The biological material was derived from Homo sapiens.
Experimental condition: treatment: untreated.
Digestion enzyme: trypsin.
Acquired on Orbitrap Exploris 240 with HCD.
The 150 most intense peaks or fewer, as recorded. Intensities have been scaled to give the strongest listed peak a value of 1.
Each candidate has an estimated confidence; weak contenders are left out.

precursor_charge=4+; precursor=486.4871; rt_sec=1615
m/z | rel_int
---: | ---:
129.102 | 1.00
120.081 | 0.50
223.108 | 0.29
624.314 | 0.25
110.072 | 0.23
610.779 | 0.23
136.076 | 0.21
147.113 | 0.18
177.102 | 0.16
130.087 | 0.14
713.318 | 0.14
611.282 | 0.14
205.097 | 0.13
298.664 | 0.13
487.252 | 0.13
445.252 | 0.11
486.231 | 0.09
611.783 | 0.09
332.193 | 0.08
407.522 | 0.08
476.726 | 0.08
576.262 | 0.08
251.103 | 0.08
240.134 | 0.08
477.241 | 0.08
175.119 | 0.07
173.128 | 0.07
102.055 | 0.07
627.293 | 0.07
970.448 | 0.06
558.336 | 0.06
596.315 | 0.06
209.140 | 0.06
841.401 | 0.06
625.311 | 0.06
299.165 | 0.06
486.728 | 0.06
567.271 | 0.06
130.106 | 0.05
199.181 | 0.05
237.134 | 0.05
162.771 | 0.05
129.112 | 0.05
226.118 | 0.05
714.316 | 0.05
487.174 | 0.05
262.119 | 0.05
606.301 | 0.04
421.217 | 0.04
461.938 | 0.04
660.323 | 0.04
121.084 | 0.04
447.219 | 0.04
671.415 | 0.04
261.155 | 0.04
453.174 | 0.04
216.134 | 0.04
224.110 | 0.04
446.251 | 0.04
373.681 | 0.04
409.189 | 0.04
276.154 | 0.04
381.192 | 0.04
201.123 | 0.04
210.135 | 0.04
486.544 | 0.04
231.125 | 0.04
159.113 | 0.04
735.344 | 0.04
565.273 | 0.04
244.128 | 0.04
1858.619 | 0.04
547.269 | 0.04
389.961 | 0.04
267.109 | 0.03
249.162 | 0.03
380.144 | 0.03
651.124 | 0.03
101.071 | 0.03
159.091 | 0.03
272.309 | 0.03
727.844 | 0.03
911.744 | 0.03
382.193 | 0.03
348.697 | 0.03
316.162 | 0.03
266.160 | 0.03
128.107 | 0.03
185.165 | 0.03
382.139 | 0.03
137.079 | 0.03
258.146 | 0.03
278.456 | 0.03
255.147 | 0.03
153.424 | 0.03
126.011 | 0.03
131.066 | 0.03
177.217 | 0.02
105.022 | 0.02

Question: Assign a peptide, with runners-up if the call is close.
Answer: SKGFGFVSYEKHEDANK (99%)

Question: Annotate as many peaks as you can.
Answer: 102.055 imm. E, 110.072 imm. H, 120.081 imm. F, 121.084 imm. F iso1, 129.102 y1-H2O+, 130.087 y1-NH3+, 130.106 y1-H2O+ iso1, 136.076 imm. Y, 137.079 imm. Y iso1, 147.113 y1+, 177.102 internal-GF-CO, 205.097 internal-GF, 216.134 b2+, 223.108 internal-SY-CO, 224.110 internal-SY-CO iso1, 240.134 internal-EK-H2O, 244.128 y2-NH3+, 251.103 internal-SY, 255.147 b3-H2O+, 258.146 internal-EK, 261.155 y2+, 262.119 internal-GFG, 266.160 internal-KH, 267.109 internal-HE, 332.193 y3+, 380.144 internal-SYE, 407.522 y10+++, 409.189 internal-GFGF, 421.217 y7++, 447.219 y4+, 453.174 internal-HEDA, 476.726 y8-H2O++, 477.241 b5+, 567.271 y9++, 576.262 y5+, 596.315 a6+, 606.301 b6-H2O+, 610.779 y10++, 611.282 y10++ iso1, 611.783 y10++ iso2, 624.314 b6+, 660.323 y11++, 713.318 y6+, 714.316 y6+ iso1, 970.448 y8+

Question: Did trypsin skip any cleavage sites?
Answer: The chain stayed uncut after K2 and K11, which makes 2.

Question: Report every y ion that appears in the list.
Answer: y1, y2, y3, y4, y5, y6, y7, y8, y9, y10 and y11.

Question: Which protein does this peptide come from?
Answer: Polyadenylate-binding protein 4 (PABPC4, Q13310), residues 230 to 246.

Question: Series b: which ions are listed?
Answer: b2, b5 and b6.